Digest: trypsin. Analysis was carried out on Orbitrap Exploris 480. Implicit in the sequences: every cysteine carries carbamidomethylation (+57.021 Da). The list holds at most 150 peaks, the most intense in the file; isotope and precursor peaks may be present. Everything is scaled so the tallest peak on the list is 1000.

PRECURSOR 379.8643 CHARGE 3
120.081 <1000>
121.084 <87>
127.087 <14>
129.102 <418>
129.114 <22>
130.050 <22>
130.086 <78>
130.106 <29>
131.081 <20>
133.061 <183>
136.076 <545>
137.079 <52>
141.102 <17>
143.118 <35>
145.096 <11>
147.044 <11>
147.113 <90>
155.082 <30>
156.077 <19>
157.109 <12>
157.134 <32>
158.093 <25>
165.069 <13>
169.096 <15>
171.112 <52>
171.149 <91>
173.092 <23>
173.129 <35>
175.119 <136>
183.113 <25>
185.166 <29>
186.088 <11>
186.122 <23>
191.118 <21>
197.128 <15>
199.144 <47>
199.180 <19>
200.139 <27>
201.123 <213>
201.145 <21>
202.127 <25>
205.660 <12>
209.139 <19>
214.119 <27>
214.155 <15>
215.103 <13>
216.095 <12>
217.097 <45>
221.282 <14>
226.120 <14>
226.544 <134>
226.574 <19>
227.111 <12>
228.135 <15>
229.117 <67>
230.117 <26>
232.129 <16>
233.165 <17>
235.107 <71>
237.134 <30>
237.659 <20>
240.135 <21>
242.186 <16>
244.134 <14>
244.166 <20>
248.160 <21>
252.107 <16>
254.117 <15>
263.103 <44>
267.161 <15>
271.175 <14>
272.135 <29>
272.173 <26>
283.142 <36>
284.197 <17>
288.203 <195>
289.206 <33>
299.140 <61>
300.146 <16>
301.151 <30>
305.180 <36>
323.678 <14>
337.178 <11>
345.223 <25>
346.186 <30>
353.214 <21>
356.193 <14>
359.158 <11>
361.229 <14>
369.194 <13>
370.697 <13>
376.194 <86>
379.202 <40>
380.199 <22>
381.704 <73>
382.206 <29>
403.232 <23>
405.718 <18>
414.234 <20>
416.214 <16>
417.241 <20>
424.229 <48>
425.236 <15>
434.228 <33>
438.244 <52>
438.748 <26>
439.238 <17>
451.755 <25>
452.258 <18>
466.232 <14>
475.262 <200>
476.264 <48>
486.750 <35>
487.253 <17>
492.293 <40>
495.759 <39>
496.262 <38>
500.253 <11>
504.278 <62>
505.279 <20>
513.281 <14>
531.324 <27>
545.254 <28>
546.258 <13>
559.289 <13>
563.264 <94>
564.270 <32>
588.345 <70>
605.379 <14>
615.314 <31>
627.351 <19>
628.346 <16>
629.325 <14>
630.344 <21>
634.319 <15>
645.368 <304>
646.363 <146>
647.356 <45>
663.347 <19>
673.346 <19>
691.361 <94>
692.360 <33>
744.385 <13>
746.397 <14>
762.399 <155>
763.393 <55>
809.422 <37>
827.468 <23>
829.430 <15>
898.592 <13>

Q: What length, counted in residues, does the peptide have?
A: Number of residues: 10.

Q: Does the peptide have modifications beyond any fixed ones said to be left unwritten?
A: No, none.

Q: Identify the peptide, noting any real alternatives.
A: FDLAKEEGTK
Conf.: 0.99

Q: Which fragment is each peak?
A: imm. F 120.081 | imm. F iso1 121.084 | y1-18 129.102 | y1-17 130.086 | y1 147.113 | a2 235.107 | y2 248.160 | b2 263.103 | y3 305.180 | y6-18^2+ 337.178 | y6^2+ 346.186 | y7^2+ 381.704 | y7^2+ iso1 382.206 | y4-18 416.214 | y4 434.228 | y8^2+ 438.244 | y8^2+ iso1 438.748 | y9-18^2+ 486.750 | y9-18^2+ iso1 487.253 | y9^2+ 495.759 | y9^2+ iso1 496.262 | y5-18 545.254 | y5-18 iso1 546.258 | y5 563.264 | y5 iso1 564.270 | y6-18 673.346 | y6 691.361 | y6 iso1 692.360 | y7-18 744.385 | y7 762.399

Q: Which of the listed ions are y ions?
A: y1, y2, y3, y4, y5, y6, y7, y8 and y9.

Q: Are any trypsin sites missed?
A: The count is 1, after K5.